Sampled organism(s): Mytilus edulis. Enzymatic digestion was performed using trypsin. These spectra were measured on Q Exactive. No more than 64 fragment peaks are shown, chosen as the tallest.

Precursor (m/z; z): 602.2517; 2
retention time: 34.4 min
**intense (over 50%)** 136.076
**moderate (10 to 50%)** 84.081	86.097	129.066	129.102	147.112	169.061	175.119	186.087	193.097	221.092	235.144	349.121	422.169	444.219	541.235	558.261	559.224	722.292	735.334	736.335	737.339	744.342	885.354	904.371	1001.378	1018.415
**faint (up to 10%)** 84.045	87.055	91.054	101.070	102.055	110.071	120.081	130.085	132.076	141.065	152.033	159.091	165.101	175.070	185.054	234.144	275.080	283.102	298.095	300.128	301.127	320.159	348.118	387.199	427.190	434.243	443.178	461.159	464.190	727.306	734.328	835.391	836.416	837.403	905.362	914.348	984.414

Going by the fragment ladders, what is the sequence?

Precursor m/z 602.2517 at 2+ works out to 1202.489 Da neutral mass.

y ladder (C-terminus first), start = water + proton (19.018):
y1 175.119: +156.101 = R
y3 387.199: +212.080 = a gap (could be D + P, in either order)
y4 444.219: +57.020 = G
y5 558.261: +114.042 = N
y6 744.342: +186.081 = W
y7 904.371: +160.029 = C(+57.02)
y8 1018.415: +114.044 = N
MH+ minus the last y ion: 185.08 = a gap (could be A + N, or G + Q, in either order)

The b ions, taken from the N-terminus, build up from a proton (1.007):
b2 186.087: +185.080 = a gap (could be A + N, or G + Q, in either order)
b3 300.128: +114.041 = N
b 914.348: +614.220 = an unassigned stretch
Remainder from the last b ion to MH+ minus water: 271.14 = a gap (could be D + R, in either order)

b 914.348 plus y 387.199 differs from the neutral mass plus two protons by 97.04 = P
b 914.348 plus y 175.119 differs from the neutral mass plus two protons by 115.04 = D

Together the steps give <185.080>NC[Carbamidomethyl]WNGPDR, with each open stretch written as its mass.

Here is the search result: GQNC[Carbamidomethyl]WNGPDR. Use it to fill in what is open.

185.080 = GQ (calculated 185.080)
The whole peptide comes to 1202.489 Da, against 1202.489 measured.

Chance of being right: 0.99
Explained peaks: 84.045 -> Imm-Q-NH3; 87.055 -> Imm-N; 101.070 -> Imm-Q; 159.091 -> Imm-W; 169.061 -> b2-NH3; 175.119 -> y1; 186.087 -> b2; 283.102 -> b3-NH3; 300.128 -> b3; 387.199 -> y3; 427.190 -> y4-NH3; 444.219 -> y4; 461.159 -> int NC[Carbamidomethyl]W; 541.235 -> y5-NH3; 558.261 -> y5; 744.342 -> y6; 904.371 -> y7; 914.348 -> b8; 1018.415 -> y8